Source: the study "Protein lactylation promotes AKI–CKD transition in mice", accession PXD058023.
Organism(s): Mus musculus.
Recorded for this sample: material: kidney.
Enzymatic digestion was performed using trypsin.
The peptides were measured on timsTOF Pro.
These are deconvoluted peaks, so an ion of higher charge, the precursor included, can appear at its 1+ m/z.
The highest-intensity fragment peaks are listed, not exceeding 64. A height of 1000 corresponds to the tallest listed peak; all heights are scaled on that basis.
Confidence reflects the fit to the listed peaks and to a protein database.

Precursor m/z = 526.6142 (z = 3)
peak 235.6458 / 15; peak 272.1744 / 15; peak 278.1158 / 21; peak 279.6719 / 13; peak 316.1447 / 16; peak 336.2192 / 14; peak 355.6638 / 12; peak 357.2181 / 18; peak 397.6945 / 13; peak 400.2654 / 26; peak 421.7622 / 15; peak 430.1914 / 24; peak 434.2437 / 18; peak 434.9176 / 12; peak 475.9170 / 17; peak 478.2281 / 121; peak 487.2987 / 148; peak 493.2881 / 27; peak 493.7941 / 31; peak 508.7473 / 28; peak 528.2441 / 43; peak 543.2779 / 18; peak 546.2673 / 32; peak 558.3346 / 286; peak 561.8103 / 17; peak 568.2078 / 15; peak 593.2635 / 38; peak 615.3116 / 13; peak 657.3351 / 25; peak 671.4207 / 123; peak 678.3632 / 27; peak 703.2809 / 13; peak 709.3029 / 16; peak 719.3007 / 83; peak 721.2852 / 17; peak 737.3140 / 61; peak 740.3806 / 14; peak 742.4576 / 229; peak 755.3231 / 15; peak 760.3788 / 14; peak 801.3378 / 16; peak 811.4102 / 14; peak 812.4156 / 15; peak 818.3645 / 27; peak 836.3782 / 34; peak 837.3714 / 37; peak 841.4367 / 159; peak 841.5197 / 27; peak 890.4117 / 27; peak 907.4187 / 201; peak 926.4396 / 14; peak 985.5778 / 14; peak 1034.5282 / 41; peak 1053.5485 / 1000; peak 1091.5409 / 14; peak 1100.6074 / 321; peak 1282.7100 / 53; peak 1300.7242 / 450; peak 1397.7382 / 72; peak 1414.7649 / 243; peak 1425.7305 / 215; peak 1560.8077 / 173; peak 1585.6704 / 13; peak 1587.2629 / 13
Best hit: YNSLDLRIGLEER
Assignment confidence: 80%
Precursor neutral mass: 1576.821 Da
Fragment matches:
| m/z | ion |
|---|---|
| 278.1158 | b2 |
| 430.1914 | internal NSLD |
| 434.2437 | y11 3+ |
| 478.2281 | b4 |
| 493.2881 | y8 2+ |
| 493.7941 | y8 2+ M+1 |
| 593.2635 | b5 |
| 985.5778 | y8 |
| 1100.6074 | y9 |
| 1282.7100 | y11-H2O |
| 1300.7242 | y11 |
| 1397.7382 | y12-NH3 |
| 1414.7649 | y12 |